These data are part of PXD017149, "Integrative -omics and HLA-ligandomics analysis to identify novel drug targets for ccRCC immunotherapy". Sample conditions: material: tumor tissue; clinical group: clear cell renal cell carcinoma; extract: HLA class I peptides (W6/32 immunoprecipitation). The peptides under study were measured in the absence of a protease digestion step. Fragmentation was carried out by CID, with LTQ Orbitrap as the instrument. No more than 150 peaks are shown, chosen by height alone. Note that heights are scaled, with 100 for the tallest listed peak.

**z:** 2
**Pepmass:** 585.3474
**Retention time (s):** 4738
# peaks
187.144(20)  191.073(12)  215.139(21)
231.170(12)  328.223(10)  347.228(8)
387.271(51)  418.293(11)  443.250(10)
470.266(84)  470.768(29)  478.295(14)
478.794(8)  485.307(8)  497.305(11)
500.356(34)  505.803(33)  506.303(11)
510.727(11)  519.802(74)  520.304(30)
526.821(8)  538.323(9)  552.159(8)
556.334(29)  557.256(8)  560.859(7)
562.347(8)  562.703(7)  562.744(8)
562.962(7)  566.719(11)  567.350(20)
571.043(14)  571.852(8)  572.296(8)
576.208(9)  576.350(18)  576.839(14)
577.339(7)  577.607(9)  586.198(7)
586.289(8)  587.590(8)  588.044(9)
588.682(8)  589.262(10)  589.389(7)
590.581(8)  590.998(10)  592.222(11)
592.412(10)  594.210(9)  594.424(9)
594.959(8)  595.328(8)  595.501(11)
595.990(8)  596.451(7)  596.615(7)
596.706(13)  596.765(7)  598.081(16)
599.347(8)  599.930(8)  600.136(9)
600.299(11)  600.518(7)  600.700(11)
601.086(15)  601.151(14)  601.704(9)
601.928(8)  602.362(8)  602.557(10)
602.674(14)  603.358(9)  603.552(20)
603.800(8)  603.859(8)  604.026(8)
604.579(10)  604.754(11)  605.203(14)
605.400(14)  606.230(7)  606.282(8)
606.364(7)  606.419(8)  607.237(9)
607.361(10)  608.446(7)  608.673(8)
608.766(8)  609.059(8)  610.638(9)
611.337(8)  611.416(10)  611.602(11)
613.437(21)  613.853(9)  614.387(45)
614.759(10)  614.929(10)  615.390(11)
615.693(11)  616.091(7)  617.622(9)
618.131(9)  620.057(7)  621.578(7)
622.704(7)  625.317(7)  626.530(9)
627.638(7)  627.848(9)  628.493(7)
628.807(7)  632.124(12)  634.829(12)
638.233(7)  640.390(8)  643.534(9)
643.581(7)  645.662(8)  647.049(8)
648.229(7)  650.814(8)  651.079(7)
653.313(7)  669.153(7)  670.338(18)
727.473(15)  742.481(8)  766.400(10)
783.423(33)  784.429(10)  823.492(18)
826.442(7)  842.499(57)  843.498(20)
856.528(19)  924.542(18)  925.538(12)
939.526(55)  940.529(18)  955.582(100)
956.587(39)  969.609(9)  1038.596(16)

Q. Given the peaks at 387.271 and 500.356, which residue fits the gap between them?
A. Gap: 113.085 | Match: leucine or isoleucine (L/I) | Residue mass: 113.084

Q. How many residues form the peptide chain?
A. 10 residues long.

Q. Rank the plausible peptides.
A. AEINEIIRVL (almost certain, 99%)

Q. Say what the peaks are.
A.
  231.17 y2
  387.27 y3
  500.36 y4
  613.44 y5
  742.48 y6
  856.53 y7
  969.61 y8
  485.31 y8²⁺
  557.26 b5
  670.34 b6
  783.42 b7
  939.53 b8
  470.27 b8²⁺
  1038.60 b9
  519.80 b9²⁺
  653.31 b6-NH3
  766.40 b7-NH3
  576.84 precursor-NH3²⁺
  470.77 b8²⁺ iso1
  520.30 b9²⁺ iso1
  577.34 precursor-NH3²⁺ iso1
  784.43 b7 iso1
  940.53 b8 iso1
Probable co-eluting peptide: TLIDLPGITKV (2+), giving b2 215.14, b3 328.22, y3 347.23, b4 443.25, b5 556.33, y6 614.39, y7 727.47, b8 823.49, y8 842.50, b9 924.54, y9 955.58